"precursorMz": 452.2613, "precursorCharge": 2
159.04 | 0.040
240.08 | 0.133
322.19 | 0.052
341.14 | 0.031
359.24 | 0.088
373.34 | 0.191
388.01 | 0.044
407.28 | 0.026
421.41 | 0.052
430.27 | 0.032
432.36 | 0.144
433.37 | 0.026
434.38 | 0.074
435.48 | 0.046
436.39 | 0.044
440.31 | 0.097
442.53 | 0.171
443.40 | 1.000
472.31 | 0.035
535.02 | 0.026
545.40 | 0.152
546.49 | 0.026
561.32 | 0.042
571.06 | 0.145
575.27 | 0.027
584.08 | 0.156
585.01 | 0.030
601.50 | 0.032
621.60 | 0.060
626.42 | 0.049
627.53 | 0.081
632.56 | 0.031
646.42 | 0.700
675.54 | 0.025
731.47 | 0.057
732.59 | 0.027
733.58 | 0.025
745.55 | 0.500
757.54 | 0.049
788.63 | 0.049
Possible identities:
1. GTVTIDVAK (prob. 99%)
Modifications: none; Formula: C39H70N10O14; Theoretical neutral mass: 902.5073 Da; Share of listed intensity explained: 67%; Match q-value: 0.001; Precursor neutral mass: 902.508 Da; Cleavage: one end was not made by the enzyme; Residues the ladder does not order: G1-T2, D6-A8
Ion assignments: 159.04 b2; 240.08 b3-H2O; 359.24 b4; 373.34 y7²⁺; 432.36 y4; 433.37 y4 M+1; 443.40 precursor-H2O²⁺; 472.31 b5; 545.40 y5; 546.49 y5 M+1; 646.42 y6; 745.55 y7; 757.54 b8

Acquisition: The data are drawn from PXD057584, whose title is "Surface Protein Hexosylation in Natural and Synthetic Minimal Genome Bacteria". Organisms in this study: Mycoplasmoides genitalium G37 and Mycoplasma mycoides subsp. capri str. GM12. Sample details: strain: JCVI-Syn3A; material: membrane-enriched cell fraction; genotype: synthetic minimal genome; medium: SP4 medium with 3 mg/mL maltose; time: stationary phase; extract: trypsin/Lys-C digest, C18 cleanup. Proteins were subjected to digestion with trypsin. Acquisition was done on LTQ Orbitrap Velos Pro. Low-resolution MS/MS; allow 0.5 m/z on fragment masses.